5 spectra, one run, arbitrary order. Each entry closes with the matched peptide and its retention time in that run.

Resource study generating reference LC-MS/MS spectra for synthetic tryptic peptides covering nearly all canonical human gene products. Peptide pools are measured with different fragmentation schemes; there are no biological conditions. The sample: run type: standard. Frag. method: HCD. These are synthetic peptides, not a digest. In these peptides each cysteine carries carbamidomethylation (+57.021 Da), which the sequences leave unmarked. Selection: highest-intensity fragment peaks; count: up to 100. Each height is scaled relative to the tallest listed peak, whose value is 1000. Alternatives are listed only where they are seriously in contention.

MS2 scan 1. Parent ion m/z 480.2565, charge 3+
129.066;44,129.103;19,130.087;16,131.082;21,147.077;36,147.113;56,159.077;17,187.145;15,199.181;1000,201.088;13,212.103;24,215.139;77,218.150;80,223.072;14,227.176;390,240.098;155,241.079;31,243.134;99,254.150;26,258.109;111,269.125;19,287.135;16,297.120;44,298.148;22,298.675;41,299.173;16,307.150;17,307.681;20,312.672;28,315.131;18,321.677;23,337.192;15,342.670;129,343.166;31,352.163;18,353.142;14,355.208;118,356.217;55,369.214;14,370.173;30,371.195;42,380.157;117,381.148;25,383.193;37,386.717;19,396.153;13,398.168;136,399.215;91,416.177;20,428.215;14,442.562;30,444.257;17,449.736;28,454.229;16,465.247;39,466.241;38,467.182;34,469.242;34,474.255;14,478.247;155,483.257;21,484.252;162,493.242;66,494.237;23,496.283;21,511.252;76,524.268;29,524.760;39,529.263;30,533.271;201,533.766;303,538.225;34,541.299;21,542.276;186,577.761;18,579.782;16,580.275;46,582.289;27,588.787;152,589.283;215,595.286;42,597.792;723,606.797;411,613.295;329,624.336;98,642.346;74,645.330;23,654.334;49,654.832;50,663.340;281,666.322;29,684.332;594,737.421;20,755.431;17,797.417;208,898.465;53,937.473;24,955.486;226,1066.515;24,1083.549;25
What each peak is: y1 = 147.113 | y2 = 218.150 | y3 = 355.208 | y4 = 484.252 | y5 = 613.295 | y5(2+) = 307.150 | y6 = 684.332 | y6(2+) = 342.670 | y7 = 797.417 | y7(2+) = 399.215 | y8 = 898.465 | y8(2+) = 449.736 | y9 = 955.486 | y9(2+) = 478.247 | y10 = 1083.549 | y10(2+) = 542.276 | y11(2+) = 606.797 | y12(2+) = 663.340 | y12(3+) = 442.562 | b2 = 227.176 | b3 = 356.217 | b5 = 541.299 | b6 = 642.346 | b7 = 755.431 | y1-18 = 129.103 | y1-17 = 130.087 | y4-18 = 466.241 | y5-18 = 595.286 | y5-18(2+) = 298.148 | y6-18 = 666.322 | y9-18 = 937.473 | y9-18(2+) = 469.242 | y10-17 = 1066.515 | y10-18(2+) = 533.271 | y10-17(2+) = 533.766 | y11-18(2+) = 597.792 | y12-18(2+) = 654.334 | y12-17(2+) = 654.832 | b5-17 = 524.268 | b6-18 = 624.336 | b7-18 = 737.421 | a2 = 199.181 | precursor-18(3+) = 474.255 | int. GT-28 = 131.082 | int. GT = 159.077 | int. TL-28 = 187.145 | int. AE = 201.088 | int. TL = 215.139 | int. EQ-18 = 240.098 | int. LE = 243.134 | int. EQ = 258.109 | int. QGT-18 = 269.125 | int. QGT = 287.135 | int. EQG-18 = 297.120 | int. EQG = 315.131 | int. LEQ = 371.195 | int. EEH = 396.153 | int. EQGT = 416.177 | int. LEQG = 428.215
Peptide: LLEQGTLAEEHAK
Conf.: 99%
RT: 24.4 min

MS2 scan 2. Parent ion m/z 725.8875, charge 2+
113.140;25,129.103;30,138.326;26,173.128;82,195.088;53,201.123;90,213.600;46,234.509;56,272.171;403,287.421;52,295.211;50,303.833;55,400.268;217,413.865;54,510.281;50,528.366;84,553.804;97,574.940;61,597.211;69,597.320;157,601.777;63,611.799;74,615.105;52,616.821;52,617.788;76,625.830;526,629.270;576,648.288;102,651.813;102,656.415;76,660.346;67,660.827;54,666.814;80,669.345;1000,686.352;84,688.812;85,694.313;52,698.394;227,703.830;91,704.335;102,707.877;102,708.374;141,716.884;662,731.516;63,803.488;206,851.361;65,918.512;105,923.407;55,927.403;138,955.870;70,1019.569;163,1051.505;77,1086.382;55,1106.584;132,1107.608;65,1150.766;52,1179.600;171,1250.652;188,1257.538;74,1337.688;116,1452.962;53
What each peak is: y2 = 272.171 | y3 = 400.268 | y4 = 528.366 | y5 = 656.415 | y6 = 803.488 | y7 = 918.512 | y8 = 1019.569 | y8(2+) = 510.281 | y9 = 1106.584 | y9(2+) = 553.804 | y10(2+) = 597.320 | y11 = 1250.652 | y11(2+) = 625.830 | y12 = 1337.688 | y12(2+) = 669.345 | b2 = 201.123 | b7 = 648.288 | b9 = 923.407 | b10 = 1051.505 | b11 = 1179.600 | y11-18(2+) = 616.821 | y12-18(2+) = 660.346 | y12-17(2+) = 660.827 | a2 = 173.128 | precursor-18(2+) = 716.884
Peptide: ISGSSTDFQKKPR
Conf.: 99%
RT: 14.7 min

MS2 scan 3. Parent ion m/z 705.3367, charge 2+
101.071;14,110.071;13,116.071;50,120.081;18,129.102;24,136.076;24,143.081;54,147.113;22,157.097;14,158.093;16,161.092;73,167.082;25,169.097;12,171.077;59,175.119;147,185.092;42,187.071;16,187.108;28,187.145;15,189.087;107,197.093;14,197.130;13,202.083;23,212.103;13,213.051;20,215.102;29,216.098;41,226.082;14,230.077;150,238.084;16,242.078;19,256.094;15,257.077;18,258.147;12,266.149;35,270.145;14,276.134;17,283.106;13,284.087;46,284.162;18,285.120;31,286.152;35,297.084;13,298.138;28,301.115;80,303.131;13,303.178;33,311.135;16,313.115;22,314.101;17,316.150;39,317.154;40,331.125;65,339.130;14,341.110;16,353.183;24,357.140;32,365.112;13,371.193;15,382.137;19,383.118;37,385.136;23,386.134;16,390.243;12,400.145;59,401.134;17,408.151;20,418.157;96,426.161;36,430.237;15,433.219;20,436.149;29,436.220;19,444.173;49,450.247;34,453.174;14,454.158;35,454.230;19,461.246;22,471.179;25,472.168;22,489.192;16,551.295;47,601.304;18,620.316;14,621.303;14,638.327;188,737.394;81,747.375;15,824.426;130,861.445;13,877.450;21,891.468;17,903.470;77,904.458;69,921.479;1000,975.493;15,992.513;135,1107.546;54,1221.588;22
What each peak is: y1 = 175.119 | y2 = 303.178 | y3 = 450.247 | y4 = 551.295 | y5 = 638.327 | y6 = 737.394 | y7 = 824.426 | y8 = 921.479 | y8(2+) = 461.246 | y9 = 992.513 | y10 = 1107.546 | y11 = 1221.588 | b2 = 189.087 | b3 = 303.131 | b4 = 418.157 | b5 = 489.192 | y1-17 = 158.093 | y2-17 = 286.152 | y3-17 = 433.219 | y5-18 = 620.316 | y5-17 = 621.303 | y8-18 = 903.470 | y8-17 = 904.458 | y9-17 = 975.493 | b2-18 = 171.077 | b3-18 = 285.120 | b4-18 = 400.145 | b4-17 = 401.134 | b5-18 = 471.179 | b5-17 = 472.168 | a2 = 161.092 | int. PS-28 = 157.097 | int. PS-18 = 167.082 | int. AP = 169.097 | int. PS = 185.092 | int. DA = 187.071 | int. SV = 187.108 | int. ND-28 = 202.083 | int. TN = 216.098 | int. ND = 230.077 | int. PSV-18 = 266.149 | int. FQ = 276.134 | int. PSV = 284.162 | int. NDA = 301.115 | int. TND-18 = 313.115 | int. TND = 331.125 | int. PSVS = 371.193 | imm Q = 101.071 | imm F = 120.081
Peptide: STNDAPSVSTFQR
Conf.: 99%
RT: 27.3 min

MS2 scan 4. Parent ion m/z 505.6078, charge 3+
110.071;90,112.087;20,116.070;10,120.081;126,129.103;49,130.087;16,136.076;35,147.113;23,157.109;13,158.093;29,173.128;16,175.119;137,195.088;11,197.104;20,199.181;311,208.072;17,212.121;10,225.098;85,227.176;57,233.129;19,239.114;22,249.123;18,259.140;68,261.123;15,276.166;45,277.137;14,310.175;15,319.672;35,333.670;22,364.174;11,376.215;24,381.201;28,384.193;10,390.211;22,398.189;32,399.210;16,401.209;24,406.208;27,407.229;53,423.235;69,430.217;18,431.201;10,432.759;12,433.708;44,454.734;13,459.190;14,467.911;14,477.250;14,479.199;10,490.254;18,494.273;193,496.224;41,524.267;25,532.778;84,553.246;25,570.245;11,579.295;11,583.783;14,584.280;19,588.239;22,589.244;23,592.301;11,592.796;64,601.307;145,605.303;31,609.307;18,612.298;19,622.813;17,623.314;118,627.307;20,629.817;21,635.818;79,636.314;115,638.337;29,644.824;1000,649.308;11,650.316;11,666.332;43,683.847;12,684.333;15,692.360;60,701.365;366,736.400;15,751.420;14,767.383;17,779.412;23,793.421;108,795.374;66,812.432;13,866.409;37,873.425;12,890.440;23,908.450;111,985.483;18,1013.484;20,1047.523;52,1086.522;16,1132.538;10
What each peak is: y1 = 175.119 | y2 = 276.166 | y3 = 423.235 | y3(2+) = 212.121 | y4 = 494.273 | y5 = 623.314 | y6 = 736.400 | y7 = 793.421 | y8 = 908.450 | y9(2+) = 532.778 | y10(2+) = 601.307 | y10(3+) = 401.209 | y11(2+) = 644.824 | y11(3+) = 430.217 | y12(2+) = 701.365 | y12(3+) = 467.911 | b2 = 227.176 | b7 = 779.412 | b7(2+) = 390.211 | y1-18 = 157.109 | y1-17 = 158.093 | y2-17 = 259.140 | y3-17 = 406.208 | y4-17 = 477.250 | y5-18 = 605.303 | y8-18 = 890.440 | y9-17 = 1047.523 | y9-17(2+) = 524.267 | y10-18(2+) = 592.301 | y10-17(2+) = 592.796 | y11-18(2+) = 635.818 | y11-17(2+) = 636.314 | y12-18(2+) = 692.360 | a2 = 199.181 | a7 = 751.420 | int. SH-28 = 197.104 | int. SH = 225.098 | int. FT = 249.123 | int. SHR = 381.201 | int. SHRD = 496.224 | imm H = 110.071 | imm R-17 = 112.087 | imm F = 120.081
Peptide: LLSHRDGLEAFTR
Conf.: 99%
RT: 29.3 min

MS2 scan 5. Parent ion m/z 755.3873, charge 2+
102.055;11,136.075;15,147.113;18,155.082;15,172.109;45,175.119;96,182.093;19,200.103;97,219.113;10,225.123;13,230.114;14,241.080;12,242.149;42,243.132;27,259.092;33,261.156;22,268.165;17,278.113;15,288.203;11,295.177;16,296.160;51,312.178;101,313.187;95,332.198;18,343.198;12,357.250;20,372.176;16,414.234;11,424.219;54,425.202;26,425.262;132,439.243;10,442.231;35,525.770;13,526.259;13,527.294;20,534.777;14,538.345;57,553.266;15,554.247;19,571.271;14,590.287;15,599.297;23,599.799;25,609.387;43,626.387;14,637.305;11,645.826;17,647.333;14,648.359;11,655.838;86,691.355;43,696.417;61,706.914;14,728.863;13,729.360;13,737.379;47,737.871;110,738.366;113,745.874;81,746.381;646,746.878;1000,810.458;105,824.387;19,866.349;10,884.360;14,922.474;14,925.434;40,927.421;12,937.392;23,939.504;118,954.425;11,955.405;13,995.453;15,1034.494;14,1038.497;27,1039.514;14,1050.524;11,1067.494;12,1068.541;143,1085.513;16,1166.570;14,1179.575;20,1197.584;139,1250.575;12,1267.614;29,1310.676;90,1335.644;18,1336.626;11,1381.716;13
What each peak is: y1 = 175.119 | y2 = 312.178 | y3 = 425.262 | y4 = 538.345 | y5 = 609.387 | y6 = 696.417 | y7 = 810.458 | y8 = 939.504 | y9 = 1068.541 | y9(2+) = 534.777 | y10 = 1197.584 | y10(2+) = 599.297 | y11 = 1310.676 | y11(2+) = 655.838 | y12 = 1381.716 | y12(2+) = 691.355 | b2 = 200.103 | b3 = 313.187 | b4 = 442.231 | b5 = 571.271 | b10 = 1085.513 | b12 = 1335.644 | y8-17 = 922.474 | y9-18 = 1050.524 | y9-18(2+) = 525.770 | y9-17(2+) = 526.259 | y10-18 = 1179.575 | y10-18(2+) = 590.287 | y11-17(2+) = 647.333 | b2-18 = 182.093 | b3-18 = 295.177 | b3-17 = 296.160 | b4-18 = 424.219 | b4-17 = 425.202 | b5-18 = 553.266 | b5-17 = 554.247 | b8-17 = 884.360 | b9-18 = 954.425 | b9-17 = 955.405 | b10-18 = 1067.494 | a2 = 172.109 | a4 = 414.234 | precursor-18(2+) = 746.381 | precursor-17(2+) = 746.878 | int. LE-18 = 225.123 | int. EE-18 = 241.080 | int. LE = 243.132 | int. EE = 259.092 | int. LEE = 372.176 | imm E = 102.055 | y10(2+) iso1 = 599.799
Peptide: QALEEENSAILHR
Conf.: 99%
RT: 27.0 min